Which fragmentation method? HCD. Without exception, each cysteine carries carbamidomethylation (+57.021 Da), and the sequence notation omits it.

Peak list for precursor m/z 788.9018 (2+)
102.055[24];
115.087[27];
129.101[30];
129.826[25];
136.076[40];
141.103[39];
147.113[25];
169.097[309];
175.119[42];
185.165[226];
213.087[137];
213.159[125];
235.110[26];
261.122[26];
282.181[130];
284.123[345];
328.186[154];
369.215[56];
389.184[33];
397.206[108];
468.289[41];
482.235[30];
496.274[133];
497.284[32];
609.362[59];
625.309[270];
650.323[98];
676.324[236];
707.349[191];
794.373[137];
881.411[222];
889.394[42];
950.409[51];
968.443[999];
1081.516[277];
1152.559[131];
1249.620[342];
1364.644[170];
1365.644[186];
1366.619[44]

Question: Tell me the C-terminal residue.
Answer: Arginine, symbol R.

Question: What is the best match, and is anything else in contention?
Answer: IVDPAISSSGPAGSYR
Posterior probability: 99%

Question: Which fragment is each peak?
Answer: y1 (175.12); y4 (482.24); y6 (650.32); y7 (707.35); y8 (794.37); y9 (881.41); y10 (968.44); y11 (1081.52); y12 (1152.56); y13 (1249.62); y13^2 (625.31); y14 (1364.64); b2 (213.16); b3 (328.19); b5 (496.27); b6 (609.36); y8-NH3^2 (389.18); a2 (185.17); internal PA-CO (141.10); internal PA (169.10); internal DP (213.09); internal PAI (282.18); internal DPA (284.12); internal PAIS (369.22); internal DPAI (397.21); Y immonium (136.08); y14+i (1365.64)

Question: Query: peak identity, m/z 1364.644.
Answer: m/z 1364.644 represents y14, namely the last 14 residues (DPAISSSGPAGSYR), charge 1+.